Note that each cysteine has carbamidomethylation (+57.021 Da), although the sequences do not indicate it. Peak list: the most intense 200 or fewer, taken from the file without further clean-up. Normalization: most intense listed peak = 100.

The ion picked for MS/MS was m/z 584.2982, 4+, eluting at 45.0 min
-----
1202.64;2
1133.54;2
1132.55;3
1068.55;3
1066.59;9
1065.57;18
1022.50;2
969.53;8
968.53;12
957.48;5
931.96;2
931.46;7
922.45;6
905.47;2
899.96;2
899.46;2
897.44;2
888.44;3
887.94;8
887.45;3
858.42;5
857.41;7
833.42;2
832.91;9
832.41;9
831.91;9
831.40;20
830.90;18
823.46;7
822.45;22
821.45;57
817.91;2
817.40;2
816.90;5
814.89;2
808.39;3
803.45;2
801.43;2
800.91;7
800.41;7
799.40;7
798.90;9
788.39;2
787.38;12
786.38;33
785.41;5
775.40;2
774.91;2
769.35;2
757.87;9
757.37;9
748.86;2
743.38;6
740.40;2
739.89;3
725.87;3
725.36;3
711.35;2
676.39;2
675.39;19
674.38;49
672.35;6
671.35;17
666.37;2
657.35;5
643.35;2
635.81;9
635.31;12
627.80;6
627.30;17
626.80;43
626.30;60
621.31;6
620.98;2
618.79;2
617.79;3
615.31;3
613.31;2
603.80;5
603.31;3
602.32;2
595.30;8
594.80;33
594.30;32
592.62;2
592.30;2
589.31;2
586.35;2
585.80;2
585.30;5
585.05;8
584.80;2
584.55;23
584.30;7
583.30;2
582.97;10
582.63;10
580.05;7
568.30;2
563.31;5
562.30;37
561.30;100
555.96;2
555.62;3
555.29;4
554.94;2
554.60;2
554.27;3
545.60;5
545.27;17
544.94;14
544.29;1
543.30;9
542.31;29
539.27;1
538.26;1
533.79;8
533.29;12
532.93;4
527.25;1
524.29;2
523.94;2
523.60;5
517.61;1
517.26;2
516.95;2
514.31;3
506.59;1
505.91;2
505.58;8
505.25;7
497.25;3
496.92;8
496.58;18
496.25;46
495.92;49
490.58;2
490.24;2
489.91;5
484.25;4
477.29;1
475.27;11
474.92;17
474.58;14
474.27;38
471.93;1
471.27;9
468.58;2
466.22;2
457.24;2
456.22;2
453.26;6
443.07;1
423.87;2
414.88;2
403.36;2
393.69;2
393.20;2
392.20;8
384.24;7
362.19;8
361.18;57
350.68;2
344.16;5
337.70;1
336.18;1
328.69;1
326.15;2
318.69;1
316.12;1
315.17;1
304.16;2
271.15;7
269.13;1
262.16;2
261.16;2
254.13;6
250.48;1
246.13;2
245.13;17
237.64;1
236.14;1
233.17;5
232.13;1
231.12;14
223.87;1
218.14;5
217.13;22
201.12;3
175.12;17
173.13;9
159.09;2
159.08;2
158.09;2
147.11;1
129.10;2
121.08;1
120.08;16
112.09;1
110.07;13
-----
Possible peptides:
1. NRISAEDAM[+15.9949]KHPFFLSLGER | high
Mods: oxidation on M9; Chemical formula: C102H160N30O31S; Theoretical neutral mass: 2333.1586 Da; Precursor error: +2.2 ppm; Matched intensity: 64%; Organism: Homo sapiens
What each peak is: y5 at 561.30, b11-H2O++ at 626.30, y7 at 821.45, y3 at 361.18, y6 at 674.38, b11-H2O++ isotope at 626.80, y4 at 474.27, y5 isotope at 562.30, b7 at 786.38, b5 at 542.31, int(PF-CO) at 217.13, y7 isotope at 822.45, b14++ isotope at 831.40, y6 isotope at 675.39, b14++ at 830.90, y9 at 1065.57, b6 at 671.35, int(PF) at 245.13, y1 at 175.12, b11-H2O++ 2nd isotope at 627.30, imm F at 120.08, imm H at 110.07, b11++ at 635.31, y9++ at 533.29, b7 isotope at 787.38, y8 at 968.53, b11++ isotope at 635.81, int(IS-CO) at 173.13, b14++ 2nd isotope at 831.91, b14++ 3rd isotope at 832.41, b4 at 471.27, b13++ isotope at 757.87, b13++ at 757.37, y9++ isotope at 533.79, b13+++ isotope at 505.58, y8 isotope at 969.53, int(PFF) at 392.20, y3 isotope at 362.19, y15-H2O++ at 887.94, b8 at 857.41, precursor-NH3++++ at 580.05, b3 at 384.24, b2 at 271.15, y7 2nd isotope at 823.46, b13+++ at 505.25, b11-H2O++ 3rd isotope at 627.80, b4-H2O at 453.26, b16-NH3++ at 922.45, b6 isotope at 672.35, b2-NH3 at 254.13, int(FL-CO) at 233.17, y5 2nd isotope at 563.31, int(PF-CO) isotope at 218.14, y3-NH3 at 344.16, y6-NH3 at 657.35, b8 isotope at 858.42, y14+++ at 555.29, a5 at 514.31, int(IS) at 201.12, y14+++ isotope at 555.62, b10 at 1132.55, y15-H2O++ isotope at 888.44, b14+++ at 554.27, b15++ at 887.45, b11+++ at 423.87, y13++ isotope at 775.40, b13+++ 2nd isotope at 505.91, precursor-CH4SO++++ at 568.30, y2 at 304.16, y1-NH3 at 158.09, int(SA) at 159.08, b14+++ isotope at 554.60, y7-H2O at 803.45, y4-NH3 at 457.24, b7-NH3 at 769.35, b7 2nd isotope at 788.39, y13++ at 774.91, int(PF) isotope at 246.13, a6 at 643.35, y6 2nd isotope at 676.39, b12+++ at 456.22, int(PFF) isotope at 393.20, b7++ at 393.69, y10 at 1202.64, b16+++ at 620.98, b14+++ 2nd isotope at 554.94, y14+++ 2nd isotope at 555.96, int(FL) at 261.16, b6++ at 336.18, b4++ at 236.14, imm R-NH3 at 112.09, y6++ at 337.70, imm F isotope at 121.08, int(AED) at 316.12, y4++ at 237.64, y6-H2O++ at 328.69

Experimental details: The sample was prepared from Homo sapiens. The digestion used trypsin. MS2 fragmentation method: HCD.